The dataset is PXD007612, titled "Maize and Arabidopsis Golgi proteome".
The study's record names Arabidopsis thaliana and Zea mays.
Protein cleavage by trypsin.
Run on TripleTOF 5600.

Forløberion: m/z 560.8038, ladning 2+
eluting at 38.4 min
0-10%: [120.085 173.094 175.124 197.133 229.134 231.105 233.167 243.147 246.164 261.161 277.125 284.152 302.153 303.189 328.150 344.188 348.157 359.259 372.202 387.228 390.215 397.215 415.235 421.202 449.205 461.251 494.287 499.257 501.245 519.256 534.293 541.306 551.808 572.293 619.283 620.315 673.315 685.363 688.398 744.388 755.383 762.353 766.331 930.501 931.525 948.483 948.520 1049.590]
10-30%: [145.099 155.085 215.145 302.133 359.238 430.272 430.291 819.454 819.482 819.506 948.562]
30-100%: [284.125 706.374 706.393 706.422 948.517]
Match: ATEIFEAIAR
Reliability: 99%
Competing matches: none close
Calculated mass: 1119.5924 Da
Matched intensity: 59%
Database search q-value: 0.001
Ion assignments: 175.124 = y1; 246.164 = y2; 359.238 = y3; 430.272 = y4; 706.393 = y6; 819.482 = y7; 948.517 = y8; 1049.590 = y9; 173.094 = b2; 302.133 = b3; 415.235 = b4; 762.353 = b7; 229.134 = y2-NH3; 541.306 = y5-H2O; 688.398 = y6-H2O; 930.501 = y8-H2O; 931.525 = y8-NH3; 155.085 = b2-H2O; 284.125 = b3-H2O; 397.215 = b4-H2O; 673.315 = b6-H2O; 744.388 = b7-H2O; 145.099 = a2; 387.228 = a4; 551.808 = p-H2O²⁺; 233.167 = internal-IF-CO; 261.161 = internal-IF; 277.125 = internal-FE; 344.188 = internal-TEI; 348.157 = internal-FEA; 519.256 = internal-EIFE